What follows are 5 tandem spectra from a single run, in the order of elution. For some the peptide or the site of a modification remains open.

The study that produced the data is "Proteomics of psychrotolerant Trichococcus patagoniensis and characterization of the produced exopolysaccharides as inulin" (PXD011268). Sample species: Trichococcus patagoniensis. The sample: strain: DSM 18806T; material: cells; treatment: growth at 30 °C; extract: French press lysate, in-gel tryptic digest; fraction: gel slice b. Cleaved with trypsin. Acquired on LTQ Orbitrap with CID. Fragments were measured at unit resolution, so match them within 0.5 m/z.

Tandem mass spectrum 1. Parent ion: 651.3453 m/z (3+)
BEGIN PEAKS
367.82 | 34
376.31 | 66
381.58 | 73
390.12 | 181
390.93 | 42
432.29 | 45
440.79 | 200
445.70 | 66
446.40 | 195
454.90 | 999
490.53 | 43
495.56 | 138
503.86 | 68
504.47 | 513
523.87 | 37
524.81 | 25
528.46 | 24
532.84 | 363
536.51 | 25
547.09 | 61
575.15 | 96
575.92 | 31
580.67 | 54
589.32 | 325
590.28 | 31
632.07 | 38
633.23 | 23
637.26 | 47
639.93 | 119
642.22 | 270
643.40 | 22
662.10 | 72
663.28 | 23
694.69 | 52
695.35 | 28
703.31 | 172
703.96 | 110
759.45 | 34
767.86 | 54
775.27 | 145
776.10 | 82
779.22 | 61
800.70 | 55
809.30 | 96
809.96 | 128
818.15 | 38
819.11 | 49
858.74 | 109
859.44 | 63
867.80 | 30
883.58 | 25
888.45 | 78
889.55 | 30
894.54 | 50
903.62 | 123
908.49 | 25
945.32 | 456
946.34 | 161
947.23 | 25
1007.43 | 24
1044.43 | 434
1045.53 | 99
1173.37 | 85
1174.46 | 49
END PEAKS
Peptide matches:
1. RAAAASNHEVGLLDETVAK - 0.99
Labelled peaks:
BEGIN PEAKS
367.82 | 34 (n/a)
376.31 | 66 (n/a)
381.58 | 73 (n/a)
390.12 | 181 (b8++)
390.93 | 42 (n/a)
432.29 | 45 (n/a)
440.79 | 200 (n/a)
445.70 | 66 (n/a)
446.40 | 195 (n/a)
454.90 | 999 (b9++)
490.53 | 43 (n/a)
495.56 | 138 (b10-NH3++ or b10-H2O++)
503.86 | 68 (n/a)
504.47 | 513 (b10++ or y14+++)
523.87 | 37 (n/a)
524.81 | 25 (n/a)
528.46 | 24 (n/a)
532.84 | 363 (b11++)
536.51 | 25 (n/a)
547.09 | 61 (y5)
575.15 | 96 (n/a)
575.92 | 31 (n/a)
580.67 | 54 (n/a)
589.32 | 325 (b12++)
590.28 | 31 (n/a)
632.07 | 38 (n/a)
633.23 | 23 (n/a)
637.26 | 47 (n/a)
639.93 | 119 (n/a)
642.22 | 270 (b7)
643.40 | 22 (b7 M+1)
662.10 | 72 (y6)
663.28 | 23 (y6 M+1)
694.69 | 52 (n/a)
695.35 | 28 (n/a)
703.31 | 172 (b14++)
703.96 | 110 (n/a)
759.45 | 34 (n/a)
767.86 | 54 (b15++)
775.27 | 145 (y7)
776.10 | 82 (y7 M+1)
779.22 | 61 (b8)
800.70 | 55 (n/a)
809.30 | 96 (b16-H2O++)
809.96 | 128 (n/a)
818.15 | 38 (n/a)
819.11 | 49 (n/a)
858.74 | 109 (b17-H2O++)
859.44 | 63 (n/a)
867.80 | 30 (b17++)
883.58 | 25 (n/a)
888.45 | 78 (y8)
889.55 | 30 (y8 M+1)
894.54 | 50 (n/a)
903.62 | 123 (b18++)
908.49 | 25 (n/a)
945.32 | 456 (y9)
946.34 | 161 (y9 M+1)
947.23 | 25 (n/a)
1007.43 | 24 (b10)
1044.43 | 434 (y10)
1045.53 | 99 (y10 M+1)
1173.37 | 85 (y11)
1174.46 | 49 (y11 M+1)
END PEAKS

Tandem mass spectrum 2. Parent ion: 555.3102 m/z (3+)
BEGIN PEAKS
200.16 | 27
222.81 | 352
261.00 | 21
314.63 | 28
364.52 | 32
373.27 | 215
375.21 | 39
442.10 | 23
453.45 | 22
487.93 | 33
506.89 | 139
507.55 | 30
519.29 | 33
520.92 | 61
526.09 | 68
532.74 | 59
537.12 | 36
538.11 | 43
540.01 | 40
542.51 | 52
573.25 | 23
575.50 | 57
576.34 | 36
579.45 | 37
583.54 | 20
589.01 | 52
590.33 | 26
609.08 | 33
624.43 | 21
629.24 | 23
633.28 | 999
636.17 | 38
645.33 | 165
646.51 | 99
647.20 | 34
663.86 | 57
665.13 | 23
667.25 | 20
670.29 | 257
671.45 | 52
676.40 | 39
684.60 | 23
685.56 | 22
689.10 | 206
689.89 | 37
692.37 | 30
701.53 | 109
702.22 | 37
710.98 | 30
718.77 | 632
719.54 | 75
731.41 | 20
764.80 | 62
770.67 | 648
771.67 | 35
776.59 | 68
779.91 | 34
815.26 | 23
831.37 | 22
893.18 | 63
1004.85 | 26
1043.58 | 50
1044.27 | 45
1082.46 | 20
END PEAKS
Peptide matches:
1. NIFIPGKGDVIEYAK - 0.75
Labelled peaks:
BEGIN PEAKS
200.16 | 27 (n/a)
222.81 | 352 (n/a)
261.00 | 21 (n/a)
314.63 | 28 (n/a)
364.52 | 32 (n/a)
373.27 | 215 (n/a)
375.21 | 39 (b3)
442.10 | 23 (n/a)
453.45 | 22 (n/a)
487.93 | 33 (n/a)
506.89 | 139 (n/a)
507.55 | 30 (n/a)
519.29 | 33 (n/a)
520.92 | 61 (n/a)
526.09 | 68 (n/a)
532.74 | 59 (n/a)
537.12 | 36 (n/a)
538.11 | 43 (n/a)
540.01 | 40 (n/a)
542.51 | 52 (n/a)
573.25 | 23 (n/a)
575.50 | 57 (n/a)
576.34 | 36 (n/a)
579.45 | 37 (n/a)
583.54 | 20 (n/a)
589.01 | 52 (y11++)
590.33 | 26 (n/a)
609.08 | 33 (n/a)
624.43 | 21 (n/a)
629.24 | 23 (n/a)
633.28 | 999 (b12-H2O++)
636.17 | 38 (n/a)
645.33 | 165 (y12++)
646.51 | 99 (n/a)
647.20 | 34 (n/a)
663.86 | 57 (n/a)
665.13 | 23 (n/a)
667.25 | 20 (n/a)
670.29 | 257 (n/a)
671.45 | 52 (n/a)
676.40 | 39 (n/a)
684.60 | 23 (n/a)
685.56 | 22 (n/a)
689.10 | 206 (n/a)
689.89 | 37 (n/a)
692.37 | 30 (n/a)
701.53 | 109 (n/a)
702.22 | 37 (n/a)
710.98 | 30 (n/a)
718.77 | 632 (y13++)
719.54 | 75 (n/a)
731.41 | 20 (n/a)
764.80 | 62 (n/a)
770.67 | 648 (b7)
771.67 | 35 (b7 M+1)
776.59 | 68 (n/a)
779.91 | 34 (n/a)
815.26 | 23 (n/a)
831.37 | 22 (n/a)
893.18 | 63 (n/a)
1004.85 | 26 (n/a)
1043.58 | 50 (n/a)
1044.27 | 45 (n/a)
1082.46 | 20 (n/a)
END PEAKS

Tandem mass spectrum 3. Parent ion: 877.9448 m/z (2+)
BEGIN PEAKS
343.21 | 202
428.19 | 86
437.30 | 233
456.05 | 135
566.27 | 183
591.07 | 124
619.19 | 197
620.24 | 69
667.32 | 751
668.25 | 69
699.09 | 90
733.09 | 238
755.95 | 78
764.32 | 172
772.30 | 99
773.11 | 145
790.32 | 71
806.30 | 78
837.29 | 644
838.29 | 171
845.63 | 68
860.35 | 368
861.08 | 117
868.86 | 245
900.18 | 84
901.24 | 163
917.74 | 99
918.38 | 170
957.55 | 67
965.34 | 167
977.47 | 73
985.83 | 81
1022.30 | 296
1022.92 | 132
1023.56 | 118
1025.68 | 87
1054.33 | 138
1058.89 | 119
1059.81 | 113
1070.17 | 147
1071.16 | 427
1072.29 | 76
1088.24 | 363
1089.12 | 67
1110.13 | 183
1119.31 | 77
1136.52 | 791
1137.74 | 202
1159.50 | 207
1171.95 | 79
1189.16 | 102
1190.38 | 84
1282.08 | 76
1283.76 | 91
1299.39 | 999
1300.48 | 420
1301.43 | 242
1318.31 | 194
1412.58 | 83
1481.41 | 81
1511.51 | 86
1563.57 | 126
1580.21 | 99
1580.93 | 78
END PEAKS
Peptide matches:
1. INDIYNGQGITEYVR - 0.99
Labelled peaks:
BEGIN PEAKS
343.21 | 202 (b3)
428.19 | 86 (a4)
437.30 | 233 (y3)
456.05 | 135 (b4)
566.27 | 183 (y4)
591.07 | 124 (a5)
619.19 | 197 (b5)
620.24 | 69 (b5 M+1)
667.32 | 751 (y5)
668.25 | 69 (y5 M+1)
699.09 | 90 (n/a)
733.09 | 238 (b6)
755.95 | 78 (n/a)
764.32 | 172 (y13++)
772.30 | 99 (b7-H2O)
773.11 | 145 (b7-NH3)
790.32 | 71 (b7)
806.30 | 78 (n/a)
837.29 | 644 (y7)
838.29 | 171 (y7 M+1)
845.63 | 68 (n/a)
860.35 | 368 (n/a)
861.08 | 117 (n/a)
868.86 | 245 (precursor-H2O++)
900.18 | 84 (b8-H2O)
901.24 | 163 (b8-NH3)
917.74 | 99 (n/a)
918.38 | 170 (b8)
957.55 | 67 (b9-H2O)
965.34 | 167 (y8)
977.47 | 73 (n/a)
985.83 | 81 (n/a)
1022.30 | 296 (y9)
1022.92 | 132 (n/a)
1023.56 | 118 (n/a)
1025.68 | 87 (n/a)
1054.33 | 138 (n/a)
1058.89 | 119 (n/a)
1059.81 | 113 (n/a)
1070.17 | 147 (n/a)
1071.16 | 427 (n/a)
1072.29 | 76 (n/a)
1088.24 | 363 (b10)
1089.12 | 67 (b10 M+1)
1110.13 | 183 (n/a)
1119.31 | 77 (y10-NH3)
1136.52 | 791 (y10)
1137.74 | 202 (n/a)
1159.50 | 207 (n/a)
1171.95 | 79 (n/a)
1189.16 | 102 (n/a)
1190.38 | 84 (n/a)
1282.08 | 76 (n/a)
1283.76 | 91 (n/a)
1299.39 | 999 (y11)
1300.48 | 420 (y11 M+1)
1301.43 | 242 (n/a)
1318.31 | 194 (b12)
1412.58 | 83 (y12)
1481.41 | 81 (b13)
1511.51 | 86 (n/a)
1563.57 | 126 (b14-NH3)
1580.21 | 99 (n/a)
1580.93 | 78 (n/a)
END PEAKS

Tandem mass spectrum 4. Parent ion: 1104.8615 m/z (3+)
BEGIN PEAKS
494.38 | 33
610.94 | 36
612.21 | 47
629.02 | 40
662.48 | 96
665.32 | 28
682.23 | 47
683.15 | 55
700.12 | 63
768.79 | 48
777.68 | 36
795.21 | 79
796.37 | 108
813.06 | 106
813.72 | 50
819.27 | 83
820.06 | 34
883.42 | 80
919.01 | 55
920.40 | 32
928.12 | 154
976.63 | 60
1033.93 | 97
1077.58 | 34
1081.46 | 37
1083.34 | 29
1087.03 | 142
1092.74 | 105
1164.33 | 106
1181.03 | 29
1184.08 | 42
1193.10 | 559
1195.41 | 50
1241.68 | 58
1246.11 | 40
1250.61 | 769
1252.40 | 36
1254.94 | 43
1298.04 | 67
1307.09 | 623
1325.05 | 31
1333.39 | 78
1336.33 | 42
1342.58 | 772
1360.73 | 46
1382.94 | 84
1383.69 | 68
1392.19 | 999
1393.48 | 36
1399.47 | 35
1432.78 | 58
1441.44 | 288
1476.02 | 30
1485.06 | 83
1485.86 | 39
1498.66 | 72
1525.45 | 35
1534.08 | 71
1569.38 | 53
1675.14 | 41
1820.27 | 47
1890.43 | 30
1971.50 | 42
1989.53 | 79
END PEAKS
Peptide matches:
1. GANTSVVAIDGNFDDAQTNVKNM(ox)FGNADLAAR - 0.99
Labelled peaks:
BEGIN PEAKS
494.38 | 33 (n/a)
610.94 | 36 (b7-H2O)
612.21 | 47 (n/a)
629.02 | 40 (b7)
662.48 | 96 (y12++)
665.32 | 28 (n/a)
682.23 | 47 (n/a)
683.15 | 55 (b8-NH3)
700.12 | 63 (b8)
768.79 | 48 (y14++)
777.68 | 36 (n/a)
795.21 | 79 (b9-H2O)
796.37 | 108 (n/a)
813.06 | 106 (b9)
813.72 | 50 (n/a)
819.27 | 83 (y15++)
820.06 | 34 (n/a)
883.42 | 80 (y16++)
919.01 | 55 (y17++)
920.40 | 32 (n/a)
928.12 | 154 (b10)
976.63 | 60 (n/a)
1033.93 | 97 (y19++)
1077.58 | 34 (n/a)
1081.46 | 37 (n/a)
1083.34 | 29 (n/a)
1087.03 | 142 (n/a)
1092.74 | 105 (n/a)
1164.33 | 106 (y21++)
1181.03 | 29 (n/a)
1184.08 | 42 (n/a)
1193.10 | 559 (y22++)
1195.41 | 50 (y11)
1241.68 | 58 (n/a)
1246.11 | 40 (n/a)
1250.61 | 769 (y23++)
1252.40 | 36 (n/a)
1254.94 | 43 (n/a)
1298.04 | 67 (n/a)
1307.09 | 623 (y24++)
1325.05 | 31 (n/a)
1333.39 | 78 (n/a)
1336.33 | 42 (n/a)
1342.58 | 772 (y25++)
1360.73 | 46 (n/a)
1382.94 | 84 (y26-H2O++)
1383.69 | 68 (n/a)
1392.19 | 999 (y26++)
1393.48 | 36 (n/a)
1399.47 | 35 (n/a)
1432.78 | 58 (n/a)
1441.44 | 288 (y27++)
1476.02 | 30 (n/a)
1485.06 | 83 (y28++)
1485.86 | 39 (n/a)
1498.66 | 72 (b29++)
1525.45 | 35 (n/a)
1534.08 | 71 (b30++)
1569.38 | 53 (b31++)
1675.14 | 41 (n/a)
1820.27 | 47 (n/a)
1890.43 | 30 (b19)
1971.50 | 42 (n/a)
1989.53 | 79 (b20)
END PEAKS

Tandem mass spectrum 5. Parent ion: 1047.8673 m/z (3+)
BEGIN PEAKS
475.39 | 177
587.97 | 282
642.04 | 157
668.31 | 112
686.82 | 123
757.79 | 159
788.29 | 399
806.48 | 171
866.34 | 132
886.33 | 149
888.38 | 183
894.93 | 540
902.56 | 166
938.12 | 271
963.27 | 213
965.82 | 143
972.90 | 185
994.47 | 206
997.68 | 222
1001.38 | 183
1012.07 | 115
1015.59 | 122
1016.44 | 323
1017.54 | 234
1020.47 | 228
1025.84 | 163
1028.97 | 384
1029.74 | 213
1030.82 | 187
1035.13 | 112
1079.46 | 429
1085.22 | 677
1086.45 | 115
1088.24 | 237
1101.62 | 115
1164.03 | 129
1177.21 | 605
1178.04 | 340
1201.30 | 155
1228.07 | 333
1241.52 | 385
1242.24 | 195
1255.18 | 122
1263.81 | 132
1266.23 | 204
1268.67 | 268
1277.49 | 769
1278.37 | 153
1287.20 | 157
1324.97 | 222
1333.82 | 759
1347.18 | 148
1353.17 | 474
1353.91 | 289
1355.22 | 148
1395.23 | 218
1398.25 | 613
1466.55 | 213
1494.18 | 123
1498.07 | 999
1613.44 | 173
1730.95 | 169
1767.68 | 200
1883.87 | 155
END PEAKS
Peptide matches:
1. KTM(ox)IAAGVPVTPGSEGYISSYEEAVLQAEK - 0.90
Labelled peaks:
BEGIN PEAKS
475.39 | 177 (n/a)
587.97 | 282 (y5)
642.04 | 157 (n/a)
668.31 | 112 (n/a)
686.82 | 123 (n/a)
757.79 | 159 (n/a)
788.29 | 399 (b8)
806.48 | 171 (n/a)
866.34 | 132 (n/a)
886.33 | 149 (n/a)
888.38 | 183 (n/a)
894.93 | 540 (b18++)
902.56 | 166 (n/a)
938.12 | 271 (b19++)
963.27 | 213 (n/a)
965.82 | 143 (n/a)
972.90 | 185 (b20-H2O++)
994.47 | 206 (n/a)
997.68 | 222 (n/a)
1001.38 | 183 (n/a)
1012.07 | 115 (n/a)
1015.59 | 122 (n/a)
1016.44 | 323 (y9)
1017.54 | 234 (y9 M+1)
1020.47 | 228 (n/a)
1025.84 | 163 (n/a)
1028.97 | 384 (y19++)
1029.74 | 213 (n/a)
1030.82 | 187 (n/a)
1035.13 | 112 (n/a)
1079.46 | 429 (y20++)
1085.22 | 677 (b11)
1086.45 | 115 (n/a)
1088.24 | 237 (n/a)
1101.62 | 115 (n/a)
1164.03 | 129 (n/a)
1177.21 | 605 (y22++)
1178.04 | 340 (n/a)
1201.30 | 155 (n/a)
1228.07 | 333 (b24++)
1241.52 | 385 (n/a)
1242.24 | 195 (n/a)
1255.18 | 122 (n/a)
1263.81 | 132 (n/a)
1266.23 | 204 (y11)
1268.67 | 268 (b25-H2O++)
1277.49 | 769 (b25++)
1278.37 | 153 (n/a)
1287.20 | 157 (n/a)
1324.97 | 222 (b26-H2O++)
1333.82 | 759 (b26++)
1347.18 | 148 (n/a)
1353.17 | 474 (y12)
1353.91 | 289 (n/a)
1355.22 | 148 (n/a)
1395.23 | 218 (n/a)
1398.25 | 613 (b27++)
1466.55 | 213 (y13)
1494.18 | 123 (n/a)
1498.07 | 999 (b29++)
1613.44 | 173 (n/a)
1730.95 | 169 (n/a)
1767.68 | 200 (n/a)
1883.87 | 155 (n/a)
END PEAKS